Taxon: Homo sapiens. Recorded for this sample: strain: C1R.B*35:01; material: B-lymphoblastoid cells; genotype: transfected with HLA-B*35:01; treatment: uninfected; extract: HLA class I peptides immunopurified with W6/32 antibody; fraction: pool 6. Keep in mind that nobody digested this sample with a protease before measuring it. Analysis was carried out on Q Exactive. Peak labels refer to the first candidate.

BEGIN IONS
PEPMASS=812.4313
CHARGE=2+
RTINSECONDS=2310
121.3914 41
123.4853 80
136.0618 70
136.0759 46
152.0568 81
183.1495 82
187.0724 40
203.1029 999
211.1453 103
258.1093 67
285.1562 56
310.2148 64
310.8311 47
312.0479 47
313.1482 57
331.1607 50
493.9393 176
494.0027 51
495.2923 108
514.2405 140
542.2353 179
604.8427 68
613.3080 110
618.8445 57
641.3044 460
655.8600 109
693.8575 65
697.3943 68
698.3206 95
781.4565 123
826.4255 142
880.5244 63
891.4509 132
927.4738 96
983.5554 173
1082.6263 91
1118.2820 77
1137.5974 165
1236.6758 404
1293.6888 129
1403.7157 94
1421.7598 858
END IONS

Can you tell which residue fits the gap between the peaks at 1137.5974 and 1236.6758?
The match is valine (V): gap 99.0784, residue mass 99.0684.

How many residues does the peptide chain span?
Peptide length = 16 residues.

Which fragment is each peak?
203.1029 → y2 +PS
331.1607 → y3 +Q
697.3943 → y7
983.5554 → y10 +GKT
1082.6263 → y11 +V
187.0724 → b2 +GE
258.1093 → b3 +A
542.2353 → b5 +FH
641.3044 → b6 +V
698.3206 → b7 +G
826.4255 → b8 +K
927.4738 → b9 +T
1137.5974 → b11 +PI
1236.6758 → b12 +V
618.8445 → b12²⁺
1293.6888 → b13 +G
1421.7598 → b14 +Q
313.1482 → y3-H2O
514.2405 → a5
613.3080 → a6
183.1495 → PI-CO internal
211.1453 → PI internal
285.1562 → VGQ internal
310.2148 → PIV internal
495.2923 → PIVGQ internal

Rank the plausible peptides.
GEAFHVGKTPIVGQPS
Confidence: very strong, 99%

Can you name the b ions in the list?
b2, b3, b5, b6, b7, b8, b9, b11, b12, b13 and b14.

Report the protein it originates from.
Alpha-2-HS-glycoprotein (AHSG, P12763, Bos taurus), residues 326 to 341.